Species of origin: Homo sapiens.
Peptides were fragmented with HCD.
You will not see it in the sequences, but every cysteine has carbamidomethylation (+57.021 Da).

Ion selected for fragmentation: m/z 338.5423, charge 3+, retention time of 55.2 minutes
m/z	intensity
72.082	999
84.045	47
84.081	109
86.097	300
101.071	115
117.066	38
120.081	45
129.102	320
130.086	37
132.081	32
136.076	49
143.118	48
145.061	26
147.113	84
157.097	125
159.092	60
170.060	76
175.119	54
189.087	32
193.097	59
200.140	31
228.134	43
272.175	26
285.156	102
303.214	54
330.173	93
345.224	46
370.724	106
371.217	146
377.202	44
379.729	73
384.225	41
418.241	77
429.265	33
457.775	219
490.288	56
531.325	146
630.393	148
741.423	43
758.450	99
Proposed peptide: VGVQVLDRK (0.99)
Modified residues: none | Formula: C44H80N14O13 | Precursor mass error: +2.1 ppm | Explained intensity: 82% | Species: Homo sapiens | Residues the ladder does not order: none
Interpreted peaks: 72.082 = V immonium, 84.045 = Q-NH3 immonium, 84.081 = K-NH3 immonium, 86.097 = L/I immonium, 101.071 = Q immonium, 129.102 = a2, 130.086 = y1-NH3, 147.113 = y1, 157.097 = b2, 200.140 = VQ-CO internal, 228.134 = VQ internal, 285.156 = GVQ internal, 303.214 = y2, 370.724 = y6-H2O 2+, 371.217 = y6-NH3 2+, 379.729 = y6 2+, 384.225 = b4, 418.241 = y3, 429.265 = y7 2+, 457.775 = y8 2+, 531.325 = y4, 630.393 = y5, 741.423 = y6-NH3, 758.450 = y6